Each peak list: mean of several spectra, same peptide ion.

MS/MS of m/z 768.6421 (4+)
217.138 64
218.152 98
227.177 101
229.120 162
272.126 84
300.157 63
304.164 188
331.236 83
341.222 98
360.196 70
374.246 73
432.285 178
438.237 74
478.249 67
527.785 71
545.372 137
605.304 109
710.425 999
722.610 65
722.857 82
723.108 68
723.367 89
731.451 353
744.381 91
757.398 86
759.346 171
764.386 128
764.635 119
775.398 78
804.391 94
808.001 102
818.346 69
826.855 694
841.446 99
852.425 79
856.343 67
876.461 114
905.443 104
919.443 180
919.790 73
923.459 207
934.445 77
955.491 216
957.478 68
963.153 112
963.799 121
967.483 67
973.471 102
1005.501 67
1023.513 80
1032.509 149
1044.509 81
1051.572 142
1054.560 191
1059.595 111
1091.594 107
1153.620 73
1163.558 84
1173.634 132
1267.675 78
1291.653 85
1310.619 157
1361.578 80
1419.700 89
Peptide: DIANVKGEQVVNIGSQDMNDNVWLTLAK (0.99)
Modifications: none | Cleavages seen: 14 of 27 | Order taken from the database: D1-I2, N4-Q9, I13-Q16, D17-M18, D20-V22, A27-K28
Ions assigned: y_2 (218.152), b_2 (229.120), b_3 (300.157), y_3 (331.236), y_4 (432.285), b_9^2 (478.249), b_10^2 (527.785), y_5 (545.372), y_6 (731.451), p-NH3^4 (764.386), p-NH3^4 M+1 (764.635), b_9 (955.491), b_10 (1054.560), y_9 (1059.595), b_11 (1153.620), y_10 (1173.634), b_12 (1267.675), y_12 (1419.700)

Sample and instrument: Source organism: Escherichia coli. How were the ions fragmented? By HCD.